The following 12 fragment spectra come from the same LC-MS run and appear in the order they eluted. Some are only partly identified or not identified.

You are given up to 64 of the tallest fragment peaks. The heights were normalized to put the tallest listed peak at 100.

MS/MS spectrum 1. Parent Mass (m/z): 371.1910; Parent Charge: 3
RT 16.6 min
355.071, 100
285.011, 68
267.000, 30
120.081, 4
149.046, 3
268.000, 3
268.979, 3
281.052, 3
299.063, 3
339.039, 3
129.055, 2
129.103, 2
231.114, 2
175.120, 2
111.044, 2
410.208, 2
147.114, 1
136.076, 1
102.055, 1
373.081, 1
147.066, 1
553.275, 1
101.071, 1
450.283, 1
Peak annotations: 101.071 -> a(1), 102.055 -> imm. E, 120.081 -> imm. F, 175.120 -> y(1), 410.208 -> y(6)-NH3++, 450.283 -> y(3)
Hits:
1. QFQEEFKR | good

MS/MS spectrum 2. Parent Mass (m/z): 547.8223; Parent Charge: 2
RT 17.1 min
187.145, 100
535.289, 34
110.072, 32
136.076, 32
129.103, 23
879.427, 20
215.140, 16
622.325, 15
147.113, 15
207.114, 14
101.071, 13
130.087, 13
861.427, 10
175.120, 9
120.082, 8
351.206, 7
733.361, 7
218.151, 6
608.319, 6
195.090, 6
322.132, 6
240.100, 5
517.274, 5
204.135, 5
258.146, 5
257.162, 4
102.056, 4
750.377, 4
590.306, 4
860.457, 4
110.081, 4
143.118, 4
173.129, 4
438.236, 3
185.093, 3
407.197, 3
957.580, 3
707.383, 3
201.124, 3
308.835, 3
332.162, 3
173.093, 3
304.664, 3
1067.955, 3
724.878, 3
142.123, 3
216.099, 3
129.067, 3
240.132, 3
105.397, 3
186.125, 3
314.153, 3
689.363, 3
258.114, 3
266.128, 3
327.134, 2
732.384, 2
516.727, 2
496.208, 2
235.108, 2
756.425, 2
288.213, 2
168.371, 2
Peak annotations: 101.071 -> imm. Q, 110.072 -> imm. H, 129.103 -> y(1)-H2O, 130.087 -> y(1)-NH3, 147.113 -> y(1), 195.090 -> b(2), 257.162 -> y(2)-H2O, 258.146 -> y(2)-NH3, 266.128 -> b(3), 304.664 -> b(6)++, 590.306 -> b(6)-H2O, 608.319 -> b(6), 707.383 -> b(7), 957.580 -> y(9)
Hits:
1. HGAIQTVLQK | fair
Probably mixed in: TIEQSPSFGK, 2+, precursor 547.28. Ions: 204.135 -> y(2), 215.140 -> b(2), 351.206 -> y(3), 438.236 -> y(4), 535.289 -> y(5), 622.325 -> y(6), 879.427 -> y(8)

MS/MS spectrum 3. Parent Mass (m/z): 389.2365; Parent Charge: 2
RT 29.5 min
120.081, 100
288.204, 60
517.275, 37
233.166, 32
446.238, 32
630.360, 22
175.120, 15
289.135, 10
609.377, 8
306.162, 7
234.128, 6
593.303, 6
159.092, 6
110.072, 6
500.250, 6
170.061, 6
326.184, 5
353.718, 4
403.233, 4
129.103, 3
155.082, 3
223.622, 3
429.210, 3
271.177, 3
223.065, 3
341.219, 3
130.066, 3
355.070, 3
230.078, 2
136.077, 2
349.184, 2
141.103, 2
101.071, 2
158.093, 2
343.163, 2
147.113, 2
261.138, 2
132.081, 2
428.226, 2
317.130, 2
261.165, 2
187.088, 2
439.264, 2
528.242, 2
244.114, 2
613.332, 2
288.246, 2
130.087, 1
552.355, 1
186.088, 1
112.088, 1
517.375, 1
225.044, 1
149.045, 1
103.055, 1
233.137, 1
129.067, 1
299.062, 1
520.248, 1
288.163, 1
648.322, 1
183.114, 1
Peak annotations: -
Hits: no reliable match

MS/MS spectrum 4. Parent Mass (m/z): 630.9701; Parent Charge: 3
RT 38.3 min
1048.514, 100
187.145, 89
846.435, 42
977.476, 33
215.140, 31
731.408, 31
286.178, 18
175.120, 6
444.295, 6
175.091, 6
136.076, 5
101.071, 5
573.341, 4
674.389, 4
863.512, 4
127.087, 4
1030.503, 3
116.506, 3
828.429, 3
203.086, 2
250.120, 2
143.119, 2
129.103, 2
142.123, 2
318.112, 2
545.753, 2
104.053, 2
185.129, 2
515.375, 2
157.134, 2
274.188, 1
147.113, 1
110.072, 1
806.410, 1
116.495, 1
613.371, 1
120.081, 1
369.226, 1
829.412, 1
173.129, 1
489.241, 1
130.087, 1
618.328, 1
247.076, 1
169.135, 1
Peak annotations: 104.053 -> imm. M, 110.072 -> imm. H, 129.103 -> y(1)-H2O, 130.087 -> y(1)-NH3, 136.076 -> imm. Y, 147.113 -> y(1), 250.120 -> a(2), 618.328 -> y(6), 806.410 -> y(8)
Hits:
1. NYDVLVDEHSTPSVGMK | tentative

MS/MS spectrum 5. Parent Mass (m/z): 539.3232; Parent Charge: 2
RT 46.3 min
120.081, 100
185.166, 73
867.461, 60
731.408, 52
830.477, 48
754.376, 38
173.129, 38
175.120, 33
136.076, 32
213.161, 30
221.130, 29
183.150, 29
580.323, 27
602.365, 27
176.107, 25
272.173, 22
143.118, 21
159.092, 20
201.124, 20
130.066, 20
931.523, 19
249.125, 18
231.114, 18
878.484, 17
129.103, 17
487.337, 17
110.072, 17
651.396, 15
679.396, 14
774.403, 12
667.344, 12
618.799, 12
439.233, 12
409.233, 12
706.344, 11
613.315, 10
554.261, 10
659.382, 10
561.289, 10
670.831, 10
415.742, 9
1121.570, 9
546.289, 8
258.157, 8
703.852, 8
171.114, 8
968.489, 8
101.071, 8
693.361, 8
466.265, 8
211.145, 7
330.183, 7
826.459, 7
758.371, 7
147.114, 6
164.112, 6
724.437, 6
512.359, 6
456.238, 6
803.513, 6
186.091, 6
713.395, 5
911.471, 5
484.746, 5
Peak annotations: -
Hits: no peptide assigned

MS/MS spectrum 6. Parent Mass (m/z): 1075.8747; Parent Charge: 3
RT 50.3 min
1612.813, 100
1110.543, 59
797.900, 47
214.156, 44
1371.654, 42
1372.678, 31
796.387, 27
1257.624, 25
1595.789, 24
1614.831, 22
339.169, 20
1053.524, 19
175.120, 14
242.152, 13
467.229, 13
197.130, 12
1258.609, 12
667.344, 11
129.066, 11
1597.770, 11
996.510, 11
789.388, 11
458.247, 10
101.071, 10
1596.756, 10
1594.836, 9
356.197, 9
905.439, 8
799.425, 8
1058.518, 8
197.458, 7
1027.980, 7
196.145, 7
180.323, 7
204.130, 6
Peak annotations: -
Hits: no reliable match

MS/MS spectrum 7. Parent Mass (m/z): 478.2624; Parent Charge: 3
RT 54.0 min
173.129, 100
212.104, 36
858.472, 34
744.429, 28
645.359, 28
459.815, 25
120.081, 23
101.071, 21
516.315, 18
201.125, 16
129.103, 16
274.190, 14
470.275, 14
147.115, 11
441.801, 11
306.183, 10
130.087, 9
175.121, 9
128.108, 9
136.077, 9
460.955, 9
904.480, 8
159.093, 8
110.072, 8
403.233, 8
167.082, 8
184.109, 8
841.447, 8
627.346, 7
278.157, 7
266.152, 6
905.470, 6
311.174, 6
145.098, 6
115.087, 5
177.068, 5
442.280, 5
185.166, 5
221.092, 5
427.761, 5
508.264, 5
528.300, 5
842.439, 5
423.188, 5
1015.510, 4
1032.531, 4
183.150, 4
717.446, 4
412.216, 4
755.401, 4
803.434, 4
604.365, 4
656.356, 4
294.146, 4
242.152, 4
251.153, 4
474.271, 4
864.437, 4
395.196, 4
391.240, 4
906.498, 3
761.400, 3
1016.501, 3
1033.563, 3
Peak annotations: 101.071 -> imm. Q, 110.072 -> imm. H, 120.081 -> imm. F, 129.103 -> y(1)-H2O, 130.087 -> y(1)-NH3, 147.115 -> y(1), 173.129 -> a(2), 201.125 -> b(2), 278.157 -> y(2), 391.240 -> y(3), 508.264 -> y(8)-NH3++, 528.300 -> y(4), 656.356 -> y(5), 803.434 -> y(6), 904.480 -> y(7), 905.470 -> b(8), 1015.510 -> y(8)-NH3, 1032.531 -> y(8)
Hits:
1. TVSLQTFQHLMK | firm

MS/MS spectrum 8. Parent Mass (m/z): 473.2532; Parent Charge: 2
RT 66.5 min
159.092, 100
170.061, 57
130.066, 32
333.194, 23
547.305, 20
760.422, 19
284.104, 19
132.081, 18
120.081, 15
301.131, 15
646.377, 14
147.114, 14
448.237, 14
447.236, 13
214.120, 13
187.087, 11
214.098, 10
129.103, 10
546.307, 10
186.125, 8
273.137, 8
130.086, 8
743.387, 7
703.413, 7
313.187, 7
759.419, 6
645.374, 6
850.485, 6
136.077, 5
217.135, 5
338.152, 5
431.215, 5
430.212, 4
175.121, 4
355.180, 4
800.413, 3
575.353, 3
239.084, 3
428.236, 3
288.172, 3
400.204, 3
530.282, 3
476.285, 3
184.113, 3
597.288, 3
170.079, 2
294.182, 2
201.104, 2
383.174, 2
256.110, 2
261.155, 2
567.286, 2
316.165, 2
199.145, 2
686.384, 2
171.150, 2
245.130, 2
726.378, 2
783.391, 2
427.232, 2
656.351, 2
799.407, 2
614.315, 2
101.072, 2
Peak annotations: -
Hits: no confident match

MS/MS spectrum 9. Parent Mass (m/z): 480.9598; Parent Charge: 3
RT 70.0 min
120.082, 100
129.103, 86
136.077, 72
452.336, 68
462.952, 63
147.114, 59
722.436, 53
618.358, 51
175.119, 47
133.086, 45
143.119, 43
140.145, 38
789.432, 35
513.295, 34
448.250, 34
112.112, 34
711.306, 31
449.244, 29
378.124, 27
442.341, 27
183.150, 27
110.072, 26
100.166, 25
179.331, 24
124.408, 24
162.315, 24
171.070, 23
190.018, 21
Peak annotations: -
Hits: not identified

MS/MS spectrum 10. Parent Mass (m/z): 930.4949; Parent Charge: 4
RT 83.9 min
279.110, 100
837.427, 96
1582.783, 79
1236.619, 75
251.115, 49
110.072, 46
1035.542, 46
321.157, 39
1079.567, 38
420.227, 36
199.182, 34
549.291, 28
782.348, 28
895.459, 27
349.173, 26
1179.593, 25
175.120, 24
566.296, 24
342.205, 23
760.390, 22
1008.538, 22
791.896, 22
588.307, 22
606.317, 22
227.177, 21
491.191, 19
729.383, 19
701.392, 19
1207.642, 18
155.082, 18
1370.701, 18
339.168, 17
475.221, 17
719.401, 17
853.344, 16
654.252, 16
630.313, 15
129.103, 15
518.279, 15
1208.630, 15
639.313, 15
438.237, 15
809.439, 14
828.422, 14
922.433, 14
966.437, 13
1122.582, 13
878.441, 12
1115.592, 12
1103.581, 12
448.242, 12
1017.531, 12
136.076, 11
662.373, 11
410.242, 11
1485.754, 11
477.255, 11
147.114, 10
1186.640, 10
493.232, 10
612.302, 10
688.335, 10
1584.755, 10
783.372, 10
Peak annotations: 129.103 -> y(1)-H2O, 136.076 -> imm. Y, 147.114 -> y(1), 155.082 -> internal PG, 199.182 -> a(2), 227.177 -> b(2), 339.168 -> internal PGPS, 342.205 -> b(3), 349.173 -> y(3), 438.237 -> internal PGPSV, 448.242 -> y(4), 493.232 -> internal LDYT, 518.279 -> y(9)++, 549.291 -> y(5), 588.307 -> b(5)-H2O, 606.317 -> b(5), 662.373 -> y(6), 701.392 -> b(6)-H2O, 719.401 -> b(6), 760.390 -> y(15)++, 809.439 -> y(7), 828.422 -> y(17)-H2O++, 837.427 -> y(17)++, 878.441 -> y(18)-NH3++, 1017.531 -> y(9)-H2O, 1035.542 -> y(9), 1122.582 -> y(10), 1179.593 -> y(11), 1186.640 -> b(11)-H2O, 1236.619 -> y(12), 1370.701 -> y(28)-H2O++
Hits:
1. ILDYTIIEATAIKEDGSIVPGPSVGGSPEFITVSDK | good

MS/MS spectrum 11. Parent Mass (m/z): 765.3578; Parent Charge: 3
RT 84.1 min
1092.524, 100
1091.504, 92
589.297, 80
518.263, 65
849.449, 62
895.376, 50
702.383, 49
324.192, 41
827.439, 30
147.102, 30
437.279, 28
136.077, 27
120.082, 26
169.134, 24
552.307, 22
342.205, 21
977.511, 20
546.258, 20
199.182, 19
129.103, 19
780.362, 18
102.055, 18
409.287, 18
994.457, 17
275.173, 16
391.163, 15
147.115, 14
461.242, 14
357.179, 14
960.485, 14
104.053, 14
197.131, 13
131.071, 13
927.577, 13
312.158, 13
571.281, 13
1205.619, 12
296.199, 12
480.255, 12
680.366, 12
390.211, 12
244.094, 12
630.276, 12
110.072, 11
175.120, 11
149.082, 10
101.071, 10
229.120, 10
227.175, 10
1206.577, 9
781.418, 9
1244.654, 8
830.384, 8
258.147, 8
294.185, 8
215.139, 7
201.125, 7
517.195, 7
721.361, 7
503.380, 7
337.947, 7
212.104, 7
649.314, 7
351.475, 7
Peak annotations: 101.071 -> imm. Q, 102.055 -> imm. E, 104.053 -> imm. M, 175.120 -> y(1), 312.158 -> internal PVD, 342.205 -> internal DIL, 390.211 -> y(4), 517.195 -> b(5), 518.263 -> y(5), 546.258 -> y(10)++, 630.276 -> b(6), 649.314 -> y(6), 780.362 -> y(7), 830.384 -> b(8), 895.376 -> y(8), 994.457 -> y(9), 1091.504 -> y(10)
Hits:
1. TDNADILSMEIPVDMMQSAGR | firm

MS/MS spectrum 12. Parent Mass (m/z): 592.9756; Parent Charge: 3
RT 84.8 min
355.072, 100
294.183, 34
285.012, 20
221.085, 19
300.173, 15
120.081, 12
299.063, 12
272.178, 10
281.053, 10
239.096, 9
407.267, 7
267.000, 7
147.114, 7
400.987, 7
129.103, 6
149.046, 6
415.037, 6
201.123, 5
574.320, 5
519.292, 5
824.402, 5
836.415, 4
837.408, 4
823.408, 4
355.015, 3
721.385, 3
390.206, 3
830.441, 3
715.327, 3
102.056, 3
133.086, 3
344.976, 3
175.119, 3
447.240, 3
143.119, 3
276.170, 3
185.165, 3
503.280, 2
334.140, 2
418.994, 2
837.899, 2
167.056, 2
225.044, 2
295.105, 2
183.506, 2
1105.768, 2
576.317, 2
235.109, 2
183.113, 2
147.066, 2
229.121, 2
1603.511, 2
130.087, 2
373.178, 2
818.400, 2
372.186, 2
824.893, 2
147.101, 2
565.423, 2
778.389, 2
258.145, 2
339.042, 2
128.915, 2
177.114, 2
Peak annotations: 102.056 -> imm. E, 120.081 -> imm. F, 129.103 -> y(1)-H2O, 130.087 -> y(1)-NH3, 147.114 -> y(1), 183.113 -> b(2)-H2O, 201.123 -> b(2), 258.145 -> b(3), 372.186 -> b(4), 373.178 -> y(3)-NH3, 503.280 -> y(4), 574.320 -> y(5), 715.327 -> b(7), 721.385 -> y(6), 818.400 -> y(7)-H2O, 823.408 -> y(15)-H2O++, 836.415 -> y(7)
Hits:
1. LSGNDLDLLDFAINEK | good

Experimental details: Biological source: Saccharomyces cerevisiae. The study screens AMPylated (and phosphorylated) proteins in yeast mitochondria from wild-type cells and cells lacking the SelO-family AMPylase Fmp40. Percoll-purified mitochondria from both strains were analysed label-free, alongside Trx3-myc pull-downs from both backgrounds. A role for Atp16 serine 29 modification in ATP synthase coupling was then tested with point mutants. Recorded for this sample: material: mitochondria; genotype: fmp40 deletion; method: Orbitrap Exploris 480, DDA positive mode. The protease used was trypsin. Ions fragmented via HCD.